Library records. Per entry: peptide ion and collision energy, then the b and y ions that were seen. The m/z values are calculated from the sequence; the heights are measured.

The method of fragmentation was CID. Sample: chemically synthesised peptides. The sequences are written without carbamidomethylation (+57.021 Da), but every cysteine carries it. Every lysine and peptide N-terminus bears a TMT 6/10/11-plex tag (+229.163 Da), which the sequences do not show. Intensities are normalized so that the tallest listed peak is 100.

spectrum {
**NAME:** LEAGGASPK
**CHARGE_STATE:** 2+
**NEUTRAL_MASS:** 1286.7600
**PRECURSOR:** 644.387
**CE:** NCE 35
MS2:
    316.202 : 3 = y4++
    343.254 : 30 = b1+
    344.713 : 4 = y5++
    373.224 : 1 = y6++
    376.276 : 29 = y1+
    472.297 : 74 = b2+
    473.328 : 100 = y2+
    543.334 : 35 = b3+
    560.361 : 33 = y3+
    600.355 : 43 = b4+
    631.398 : 11 = y4+
    657.377 : 20 = b5+
    688.419 : 20 = y5+
    728.414 : 38 = b6+
    745.441 : 50 = y6+
    815.446 : 53 = b7+
    816.478 : 68 = y7+
    912.499 : 6 = b8+
    945.520 : 50 = y8+
}

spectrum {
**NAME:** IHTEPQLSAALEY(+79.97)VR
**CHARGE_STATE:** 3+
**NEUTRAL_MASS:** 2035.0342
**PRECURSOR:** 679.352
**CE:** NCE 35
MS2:
    274.187 : 3 = y2+
    291.184 : 1 = b3++
    343.254 : 7 = b1+
    355.705 : 5 = b4++
    380.175 : 2 = y5++
    404.232 : 4 = b5++
    451.213 : 1 = y7++
    468.261 : 64 = b6++
    480.313 : 7 = b2+
    494.729 : 2 = y8++
    517.217 : 22 = y3+
    524.803 : 43 = b7++
    551.271 : 8 = y9++
    568.319 : 26 = b8++
    581.361 : 8 = b3+
    603.838 : 26 = b9++
    615.300 : 4 = y10++
    639.356 : 62 = b10++
    646.260 : 54 = y4+
    663.826 : 67 = y11++
    695.898 : 18 = b11++
    710.403 : 100 = b4+
    728.348 : 1 = y12++
    759.344 : 56 = y5+
    760.420 : 44 = b12++
    778.871 : 2 = y13++
    807.456 : 2 = b5+
    830.381 : 57 = y6+
    881.934 : 11 = b13++
    901.418 : 28 = y7+
    931.469 : 4 = b14++
    935.515 : 5 = b6+
    988.450 : 42 = y8+
    1048.599 : 3 = b7+
    1101.534 : 14 = y9+
    1135.631 : 8 = b8+
    1326.645 : 3 = y11+
}

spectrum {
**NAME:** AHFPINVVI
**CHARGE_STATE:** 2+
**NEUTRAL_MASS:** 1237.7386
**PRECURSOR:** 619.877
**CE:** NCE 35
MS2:
    398.239 : 2 = b5++
    438.266 : 2 = b2+
    455.261 : 19 = b6++
    504.795 : 100 = b7++
    554.329 : 64 = b8++
    585.335 : 6 = b3+
    654.419 : 3 = y6+
    795.471 : 3 = b5+
    801.487 : 1 = y7+
    909.514 : 2 = b6+
    1008.583 : 2 = b7+
}

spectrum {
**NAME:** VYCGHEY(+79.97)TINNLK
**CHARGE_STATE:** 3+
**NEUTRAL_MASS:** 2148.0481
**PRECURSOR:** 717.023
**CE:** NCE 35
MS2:
    302.205 : 2 = y3++
    329.239 : 5 = b1+
    359.226 : 14 = y4++
    376.276 : 100 = y1+
    423.710 : 14 = b5++
    466.292 : 2 = y6++
    488.231 : 36 = b6++
    489.360 : 53 = y2+
    492.302 : 7 = b2+
    587.807 : 16 = y7++
    603.403 : 47 = y3+
    609.746 : 50 = b7++
    652.333 : 48 = b3+
    660.270 : 79 = b8++
    709.354 : 93 = b4+
    717.446 : 1 = y4+
    720.858 : 2 = y9++
    749.369 : 10 = y10++
    773.834 : 38 = b10++
    829.384 : 9 = y11++
    830.530 : 51 = y5+
    846.413 : 29 = b5+
    887.397 : 45 = b12++
    910.916 : 6 = y12++
    931.577 : 25 = y6+
    975.456 : 12 = b6+
    1174.607 : 8 = y7+
    1218.485 : 2 = b7+
    1303.650 : 3 = y8+
}

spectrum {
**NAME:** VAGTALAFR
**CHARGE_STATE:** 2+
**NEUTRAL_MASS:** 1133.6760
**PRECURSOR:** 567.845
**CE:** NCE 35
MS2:
    175.119 : 14 = y1+
    289.176 : 1 = y5++
    322.187 : 4 = y2+
    329.239 : 43 = b1+
    393.224 : 4 = y3+
    400.276 : 19 = b2+
    457.297 : 8 = b3+
    506.309 : 6 = y4+
    558.345 : 24 = b4+
    577.346 : 7 = y5+
    629.382 : 57 = b5+
    678.393 : 6 = y6+
    735.415 : 35 = y7+
    742.466 : 53 = b6+
    806.452 : 100 = y8+
    813.503 : 73 = b7+
    960.572 : 23 = b8+
}